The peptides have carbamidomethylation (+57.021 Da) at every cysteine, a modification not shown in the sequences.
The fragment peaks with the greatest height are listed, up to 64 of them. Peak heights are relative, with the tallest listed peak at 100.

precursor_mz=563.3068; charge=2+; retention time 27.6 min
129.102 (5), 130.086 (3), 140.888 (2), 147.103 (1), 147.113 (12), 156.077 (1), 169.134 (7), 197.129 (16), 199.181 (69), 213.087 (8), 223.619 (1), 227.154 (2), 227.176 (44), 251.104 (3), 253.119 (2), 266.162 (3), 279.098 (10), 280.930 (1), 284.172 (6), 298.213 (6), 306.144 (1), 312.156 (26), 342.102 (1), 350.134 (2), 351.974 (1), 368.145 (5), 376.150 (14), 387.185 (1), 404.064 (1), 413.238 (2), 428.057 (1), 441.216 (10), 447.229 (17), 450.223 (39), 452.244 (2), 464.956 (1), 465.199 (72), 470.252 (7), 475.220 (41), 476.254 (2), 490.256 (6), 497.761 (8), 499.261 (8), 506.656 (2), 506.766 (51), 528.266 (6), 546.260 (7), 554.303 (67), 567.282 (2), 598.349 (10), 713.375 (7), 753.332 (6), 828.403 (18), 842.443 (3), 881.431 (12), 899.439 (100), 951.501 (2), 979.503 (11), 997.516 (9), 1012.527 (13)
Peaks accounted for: 899.439: y7, 199.181: a2, 554.303: prec-H2O^2, 506.766: y8^2, 227.176: b2, 450.223: y7^2, 828.403: y6, 1012.527: y8, 881.431: y7-H2O, 147.113: y1, 979.503: b8, 441.216: y7-H2O^2, 598.349: y4, 497.761: y8-H2O^2, 713.375: y5, 470.252: y3, 284.172: y2, 298.213: b3, 528.266: b5, 490.256: b8^2, 129.102: y1-H2O, 130.086: y1-NH3, 842.443: b7, 266.162: y2-H2O, 413.238: b4, 951.501: a8, 452.244: y3-H2O
Potential peptides:
1. ILADDKWHK | firm, 99%
Calculated monoisotopic mass: 1124.5978 Da
Share of listed intensity explained: 66%
Observed mass: 1124.599 Da

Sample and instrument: The sample derives from Homo sapiens. Tandem mass spectra were obtained by HCD.